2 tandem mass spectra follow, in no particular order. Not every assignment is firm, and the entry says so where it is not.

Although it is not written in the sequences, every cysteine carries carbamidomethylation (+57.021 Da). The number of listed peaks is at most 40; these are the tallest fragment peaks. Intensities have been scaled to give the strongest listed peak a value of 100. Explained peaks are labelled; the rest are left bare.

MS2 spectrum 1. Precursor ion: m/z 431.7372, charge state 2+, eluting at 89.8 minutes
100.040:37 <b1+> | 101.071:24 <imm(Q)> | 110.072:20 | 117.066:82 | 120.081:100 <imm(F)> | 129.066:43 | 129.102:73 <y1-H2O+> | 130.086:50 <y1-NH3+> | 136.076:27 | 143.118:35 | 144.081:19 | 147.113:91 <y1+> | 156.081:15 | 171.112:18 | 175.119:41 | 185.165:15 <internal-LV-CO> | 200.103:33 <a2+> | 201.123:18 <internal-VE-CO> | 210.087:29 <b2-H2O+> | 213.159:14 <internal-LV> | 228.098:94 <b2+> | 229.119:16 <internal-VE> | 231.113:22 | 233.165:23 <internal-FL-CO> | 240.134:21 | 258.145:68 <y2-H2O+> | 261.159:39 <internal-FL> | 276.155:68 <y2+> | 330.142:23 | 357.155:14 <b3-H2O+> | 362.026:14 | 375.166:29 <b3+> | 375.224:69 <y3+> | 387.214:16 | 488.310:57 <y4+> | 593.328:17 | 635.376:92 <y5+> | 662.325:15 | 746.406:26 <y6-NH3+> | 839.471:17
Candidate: [Formyl]-AQFLVEK (confidence 0.90)
Modifications: formylation on the N-terminus
Precursor error: +0.3 ppm
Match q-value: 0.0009

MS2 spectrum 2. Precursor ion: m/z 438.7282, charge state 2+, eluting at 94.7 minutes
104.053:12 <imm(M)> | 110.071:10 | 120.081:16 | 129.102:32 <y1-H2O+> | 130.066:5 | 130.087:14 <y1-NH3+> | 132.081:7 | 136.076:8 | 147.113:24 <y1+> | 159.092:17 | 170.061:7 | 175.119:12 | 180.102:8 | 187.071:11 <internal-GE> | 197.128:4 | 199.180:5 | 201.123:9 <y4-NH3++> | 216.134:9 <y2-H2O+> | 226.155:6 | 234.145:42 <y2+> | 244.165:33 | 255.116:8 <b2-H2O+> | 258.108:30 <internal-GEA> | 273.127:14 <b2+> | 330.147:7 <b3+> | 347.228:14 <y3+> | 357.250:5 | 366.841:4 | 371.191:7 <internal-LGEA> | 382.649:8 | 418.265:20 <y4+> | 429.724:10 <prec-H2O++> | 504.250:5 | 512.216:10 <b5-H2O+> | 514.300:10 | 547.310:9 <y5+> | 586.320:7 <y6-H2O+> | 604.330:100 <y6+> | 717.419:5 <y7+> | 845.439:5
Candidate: [Formyl]-MLGEALSK (confidence 0.60)

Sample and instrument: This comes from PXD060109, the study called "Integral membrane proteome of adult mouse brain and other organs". The biological material was derived from Mus musculus. Sample conditions: genotype: wild type; material: heart; extract: integral membrane fraction (carbonate-extracted); time: adult. Digestion protease: trypsin.